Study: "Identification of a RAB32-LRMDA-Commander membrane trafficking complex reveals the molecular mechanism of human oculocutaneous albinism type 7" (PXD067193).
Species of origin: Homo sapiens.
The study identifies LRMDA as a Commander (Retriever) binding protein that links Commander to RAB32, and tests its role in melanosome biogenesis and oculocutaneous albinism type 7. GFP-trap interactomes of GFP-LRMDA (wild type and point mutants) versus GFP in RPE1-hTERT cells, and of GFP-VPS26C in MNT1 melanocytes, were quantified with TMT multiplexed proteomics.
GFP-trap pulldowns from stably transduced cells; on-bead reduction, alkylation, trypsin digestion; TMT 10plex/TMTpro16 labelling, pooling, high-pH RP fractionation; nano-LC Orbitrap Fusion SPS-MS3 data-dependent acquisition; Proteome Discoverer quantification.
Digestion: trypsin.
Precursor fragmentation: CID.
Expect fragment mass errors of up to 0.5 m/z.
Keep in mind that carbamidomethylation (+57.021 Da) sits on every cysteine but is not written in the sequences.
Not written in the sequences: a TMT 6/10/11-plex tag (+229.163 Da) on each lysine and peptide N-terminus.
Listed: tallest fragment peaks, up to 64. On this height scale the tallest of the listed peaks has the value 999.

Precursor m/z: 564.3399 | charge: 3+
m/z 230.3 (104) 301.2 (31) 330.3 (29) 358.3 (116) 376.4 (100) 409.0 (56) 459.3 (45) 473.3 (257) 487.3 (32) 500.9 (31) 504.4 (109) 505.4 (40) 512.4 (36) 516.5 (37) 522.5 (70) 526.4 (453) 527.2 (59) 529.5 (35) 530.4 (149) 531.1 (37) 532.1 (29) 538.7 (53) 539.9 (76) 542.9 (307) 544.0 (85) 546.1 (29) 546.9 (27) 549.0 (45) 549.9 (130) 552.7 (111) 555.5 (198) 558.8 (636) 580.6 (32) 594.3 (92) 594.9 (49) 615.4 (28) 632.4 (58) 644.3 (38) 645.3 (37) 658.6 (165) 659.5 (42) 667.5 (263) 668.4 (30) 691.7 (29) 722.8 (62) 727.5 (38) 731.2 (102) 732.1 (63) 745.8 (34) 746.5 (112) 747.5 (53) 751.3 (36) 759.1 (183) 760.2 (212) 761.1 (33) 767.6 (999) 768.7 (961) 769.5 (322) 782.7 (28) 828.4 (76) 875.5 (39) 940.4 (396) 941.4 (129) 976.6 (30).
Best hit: QKTENQQK
Conf.: confident
Modifications: only the fixed ones | Formula: C64[13C]12H130N17[15N]3O22 | Theoretical neutral mass: 1689.9982 Da | Mass error: -0.2 ppm | Explained intensity: 26% | Bond coverage: 7 of 7 | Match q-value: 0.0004 | From protein: Bifunctional 3'-phosphoadenosine 5'-phosphosulfate synthase 2 (PAPSS2, O95340) | Species: Homo sapiens | Measured neutral mass: 1689.998 Da
Peak assignments: precursor-H2O+++ at 558.8; y7++ at 667.5; b4++ at 473.3; b7++ or y7-H2O++ at 658.6; b5++ at 530.4; y4 at 746.5; y2 at 504.4; y1 at 376.4; b6++ at 594.3; y3 at 632.4; y4 13C at 747.5; y2 13C at 505.4; y5 at 875.5; y2-NH3 at 487.3; y6 at 976.6; a1 at 330.3; y3-NH3 at 615.4